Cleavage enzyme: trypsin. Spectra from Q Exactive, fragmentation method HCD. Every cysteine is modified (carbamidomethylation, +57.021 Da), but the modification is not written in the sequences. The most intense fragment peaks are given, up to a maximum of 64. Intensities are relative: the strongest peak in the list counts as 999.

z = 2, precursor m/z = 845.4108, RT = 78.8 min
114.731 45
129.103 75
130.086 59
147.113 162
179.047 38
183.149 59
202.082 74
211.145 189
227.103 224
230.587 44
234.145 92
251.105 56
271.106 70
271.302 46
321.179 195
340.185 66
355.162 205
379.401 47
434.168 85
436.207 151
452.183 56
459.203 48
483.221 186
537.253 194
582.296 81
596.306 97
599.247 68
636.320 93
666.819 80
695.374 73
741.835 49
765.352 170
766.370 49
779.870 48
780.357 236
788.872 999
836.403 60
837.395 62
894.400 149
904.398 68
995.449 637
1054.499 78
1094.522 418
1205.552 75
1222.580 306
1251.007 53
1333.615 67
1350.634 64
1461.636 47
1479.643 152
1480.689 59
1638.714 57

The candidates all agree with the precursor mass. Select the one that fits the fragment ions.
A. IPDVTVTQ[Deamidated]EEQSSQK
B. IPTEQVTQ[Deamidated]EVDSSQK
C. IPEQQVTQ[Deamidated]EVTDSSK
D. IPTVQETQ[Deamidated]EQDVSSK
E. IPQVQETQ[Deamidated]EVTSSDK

C - IPEQQVTQ[Deamidated]EVTDSSK. The number of matched b and y ions is 3 for A, 3 for B, 18 for C, 5 for D and 11 for E.

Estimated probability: 0.99
Identified fragments: y1-18 = 129.103, y1-17 = 130.086, y1 = 147.113, a2 = 183.149, b2 = 211.145, PE internal = 227.103, y2 = 234.145, y3 = 321.179, b3 = 340.185, PEQ internal = 355.162, y4 = 436.207, PEQQ internal = 483.221, y5 = 537.253, b5 = 596.306, y6 = 636.320, y12-18(2+) = 666.819, b6 = 695.374, y7 = 765.352, y14-18(2+) = 779.870, y14-17(2+) = 780.357, y14(2+) = 788.872, parent-18(2+) = 836.403, y8 = 894.400, y9 = 995.449, b9 = 1054.499, y10 = 1094.522, y11-17 = 1205.552, y11 = 1222.580, y12-17 = 1333.615, y12 = 1350.634